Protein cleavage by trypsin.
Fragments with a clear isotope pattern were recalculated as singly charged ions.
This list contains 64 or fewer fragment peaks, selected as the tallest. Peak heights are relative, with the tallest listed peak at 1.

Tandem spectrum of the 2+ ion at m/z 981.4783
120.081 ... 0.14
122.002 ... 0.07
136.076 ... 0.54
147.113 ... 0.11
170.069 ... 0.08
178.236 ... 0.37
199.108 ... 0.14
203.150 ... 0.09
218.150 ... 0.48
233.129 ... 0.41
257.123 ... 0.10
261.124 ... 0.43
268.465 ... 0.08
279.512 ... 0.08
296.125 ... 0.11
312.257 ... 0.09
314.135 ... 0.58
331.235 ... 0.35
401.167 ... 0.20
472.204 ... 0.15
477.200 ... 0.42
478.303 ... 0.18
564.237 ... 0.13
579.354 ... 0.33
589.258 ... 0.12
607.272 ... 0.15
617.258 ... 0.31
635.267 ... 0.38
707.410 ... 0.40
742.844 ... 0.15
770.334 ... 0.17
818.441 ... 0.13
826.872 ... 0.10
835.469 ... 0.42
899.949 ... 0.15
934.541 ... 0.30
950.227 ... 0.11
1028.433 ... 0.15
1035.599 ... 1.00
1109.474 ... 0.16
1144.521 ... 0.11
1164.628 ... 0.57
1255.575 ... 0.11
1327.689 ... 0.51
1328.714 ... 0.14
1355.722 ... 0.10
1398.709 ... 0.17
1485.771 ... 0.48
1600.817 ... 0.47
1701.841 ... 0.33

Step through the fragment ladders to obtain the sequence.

Neutral precursor mass: 1960.942 Da, from m/z 981.4783 at charge 2+.

Starting from water plus a proton (19.018), the y series reads from the C-terminus:
y1 147.113: +128.095 = K
y2 218.150: +71.037 = A
y3 331.235: +113.085 = L/I
y4 478.303: +147.068 = F
y5 579.354: +101.051 = T
y6 707.410: +128.056 = Q
y7 835.469: +128.059 = Q
y8 934.541: +99.072 = V
y9 1035.599: +101.058 = T
y10 1164.628: +129.029 = E
y11 1327.689: +163.061 = Y
y12 1398.709: +71.020 = A
The last y ion falls 563.24 short of MH+, which corresponds to residues left unassigned

b series from the N-terminal end, starting value H+ (1.007):
b2 261.124: +260.117 = a mass that would fit L/I + M(+15.99), or P + Y
b4 477.200: +216.076 = a mass that would fit D + T, or E + S
b5 564.237: +87.037 = S
b6 635.267: +71.030 = A
b 1028.433: +393.166 = residues left unassigned

These steps get as far as <gap 260.117><gap 216.076>SAYETVQQTFLAK, leaving the gaps open. L is written for L/I.

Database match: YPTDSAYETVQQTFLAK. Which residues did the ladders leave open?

YP accounts for the 260.117 gap (calc. 260.116).
TD accounts for the 216.076 gap (calc. 216.075).
Calculated mass 1960.942 Da; observed 1960.942 Da.

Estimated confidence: 0.99
Interpreted peaks:
ion	m/z
y9	1035.60
int(PTD)	314.14
y10	1164.63
Y immonium	136.08
y11	1327.69
y2	218.15
y13	1485.77
b2	261.12
b4	477.20
y7	835.47
a2	233.13
y6	707.41
b6	635.27
y3	331.24
y5	579.35
y15	1701.84
b6-H2O	617.26
y8	934.54
int(PTDS)	401.17
y4	478.30
y12	1398.71
b10-H2O	1109.47
y16^2+	899.95
b9	1028.43
a6	607.27
int(PTDSA)	472.20
F immonium	120.08
int(PT)	199.11
b5	564.24
y7-NH3	818.44
int(PTD-H2O)	296.13
y1	147.11
int(QQ)	257.12